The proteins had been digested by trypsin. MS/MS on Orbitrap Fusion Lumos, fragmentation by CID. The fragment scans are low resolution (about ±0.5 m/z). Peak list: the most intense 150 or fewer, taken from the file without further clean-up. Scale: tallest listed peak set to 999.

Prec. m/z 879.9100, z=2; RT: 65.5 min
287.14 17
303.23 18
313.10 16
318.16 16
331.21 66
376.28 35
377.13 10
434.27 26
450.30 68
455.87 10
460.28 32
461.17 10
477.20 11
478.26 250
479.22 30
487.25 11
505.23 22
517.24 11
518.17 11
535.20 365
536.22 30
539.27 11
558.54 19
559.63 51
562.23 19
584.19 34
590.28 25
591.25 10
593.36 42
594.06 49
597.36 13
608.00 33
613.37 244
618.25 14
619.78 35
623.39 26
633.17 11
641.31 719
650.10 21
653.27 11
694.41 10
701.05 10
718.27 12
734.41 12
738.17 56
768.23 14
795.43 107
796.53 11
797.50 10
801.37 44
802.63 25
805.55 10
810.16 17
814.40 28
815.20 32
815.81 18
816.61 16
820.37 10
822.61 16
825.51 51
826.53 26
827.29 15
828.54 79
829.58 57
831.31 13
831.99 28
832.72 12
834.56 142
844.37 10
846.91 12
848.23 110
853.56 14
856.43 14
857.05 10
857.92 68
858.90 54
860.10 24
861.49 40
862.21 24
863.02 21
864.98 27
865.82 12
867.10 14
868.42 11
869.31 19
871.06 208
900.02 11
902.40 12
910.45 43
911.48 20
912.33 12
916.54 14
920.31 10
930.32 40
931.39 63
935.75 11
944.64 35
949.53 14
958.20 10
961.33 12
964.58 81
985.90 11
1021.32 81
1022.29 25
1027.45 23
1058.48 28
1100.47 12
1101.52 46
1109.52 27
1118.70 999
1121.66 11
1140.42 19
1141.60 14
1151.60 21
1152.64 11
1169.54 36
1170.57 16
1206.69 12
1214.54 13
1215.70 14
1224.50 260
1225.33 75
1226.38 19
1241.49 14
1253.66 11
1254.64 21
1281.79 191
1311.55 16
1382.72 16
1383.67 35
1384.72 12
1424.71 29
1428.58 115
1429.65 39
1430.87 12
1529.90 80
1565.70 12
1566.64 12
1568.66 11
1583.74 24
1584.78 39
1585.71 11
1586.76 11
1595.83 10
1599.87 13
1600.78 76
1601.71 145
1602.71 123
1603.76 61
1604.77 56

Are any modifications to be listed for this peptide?
Yes, this peptide has a TMT 6/10/11-plex tag on the N-terminus, carbamidomethylation on C8 and carbamidomethylation on C12.

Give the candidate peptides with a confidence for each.
[TMT6plex]-TFYPGPGC[Carbamidomethyl]DSLC[Carbamidomethyl]R
Certainty: secure

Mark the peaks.
331.21 = b1 | 434.27 = y7++ | 450.30 = a2 | 460.28 = b2-H2O | 461.17 = b2-H2O isotope | 478.26 = b2 | 479.22 = b2 isotope | 535.20 = y4 | 536.22 = y4 isotope | 613.37 = a3 | 623.39 = b3-H2O | 641.31 = b3 | 795.43 = b5 | 796.53 = b5 isotope | 871.06 = parent-H2O++ | 931.39 = b7-H2O | 1021.32 = y9 | 1022.29 = y9 isotope | 1101.52 = y10-NH3 | 1109.52 = b8 | 1224.50 = b9 | 1225.33 = b9 isotope | 1424.71 = b11 | 1428.58 = y12 | 1429.65 = y12 isotope | 1584.78 = b12 | 1585.71 = b12 isotope

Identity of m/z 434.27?
m/z 434.27 represents y7++, namely the last 7 residues (GCDSLCR), charge 2+.

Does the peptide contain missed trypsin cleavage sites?
The peptide contains none.

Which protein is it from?
IgGFc-binding protein (FCGBP, Q9Y6R7), residues 2404 to 2416.